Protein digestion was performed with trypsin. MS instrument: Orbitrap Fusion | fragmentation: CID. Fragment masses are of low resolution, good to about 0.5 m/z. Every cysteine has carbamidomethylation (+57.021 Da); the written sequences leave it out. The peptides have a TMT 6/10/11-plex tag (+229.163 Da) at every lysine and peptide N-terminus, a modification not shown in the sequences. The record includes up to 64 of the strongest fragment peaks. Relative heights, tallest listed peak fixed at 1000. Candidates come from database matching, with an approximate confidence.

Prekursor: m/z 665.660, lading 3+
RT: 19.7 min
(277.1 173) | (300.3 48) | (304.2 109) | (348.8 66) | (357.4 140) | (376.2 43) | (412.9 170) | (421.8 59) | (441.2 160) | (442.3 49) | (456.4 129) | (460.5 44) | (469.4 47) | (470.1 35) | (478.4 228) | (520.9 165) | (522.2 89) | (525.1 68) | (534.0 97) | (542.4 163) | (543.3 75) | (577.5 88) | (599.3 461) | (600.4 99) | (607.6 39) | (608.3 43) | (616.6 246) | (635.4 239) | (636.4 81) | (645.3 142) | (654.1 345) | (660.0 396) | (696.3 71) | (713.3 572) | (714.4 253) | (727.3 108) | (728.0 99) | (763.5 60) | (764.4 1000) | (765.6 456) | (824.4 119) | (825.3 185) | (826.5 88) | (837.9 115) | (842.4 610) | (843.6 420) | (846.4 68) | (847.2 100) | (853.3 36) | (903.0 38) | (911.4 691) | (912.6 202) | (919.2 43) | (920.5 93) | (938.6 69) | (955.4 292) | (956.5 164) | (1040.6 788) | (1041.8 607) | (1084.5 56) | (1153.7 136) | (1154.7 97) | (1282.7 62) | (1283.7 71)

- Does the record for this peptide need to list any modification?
  No, there is none to report.

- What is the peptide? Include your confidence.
  EYLEFEIENGTHER - confident, 99%

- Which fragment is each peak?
  300.3 (y5^2); 304.2 (y2); 357.4 (y6^2); 412.9 (y7-H2O^2); 421.8 (y7^2); 441.2 (y3); 442.3 (y3+i); 456.4 (b5^2); 469.4 (y8-H2O^2); 478.4 (y8^2); 520.9 (b6^2); 534.0 (y9-H2O^2); 542.4 (y4); 543.3 (y4+i); 577.5 (b7^2); 599.3 (y5); 600.4 (y5+i); 616.6 (y10^2); 635.4 (b3); 636.4 (b3+i); 660.0 (parent-H2O^3); 696.3 (y6-NH3); 713.3 (y6); 714.4 (y6+i); 727.3 (b10^2); 764.4 (b4); 765.6 (b4+i); 824.4 (y7-H2O); 825.3 (y7-NH3); 826.5 (y7-NH3+i); 842.4 (y7); 843.6 (y7+i); 846.4 (b12^2); 911.4 (b5 or b13^2); 938.6 (y8-NH3); 955.4 (y8); 956.5 (y8+i); 1040.6 (b6); 1041.8 (b6+i); 1084.5 (y9); 1153.7 (b7); 1154.7 (b7+i); 1282.7 (b8)

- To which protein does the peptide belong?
  Pre-mRNA-processing factor 39 (PRPF39, Q86UA1), residues 358 to 371.

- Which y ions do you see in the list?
  y2, y3, y4, y5, y6, y7, y8, y9 and y10.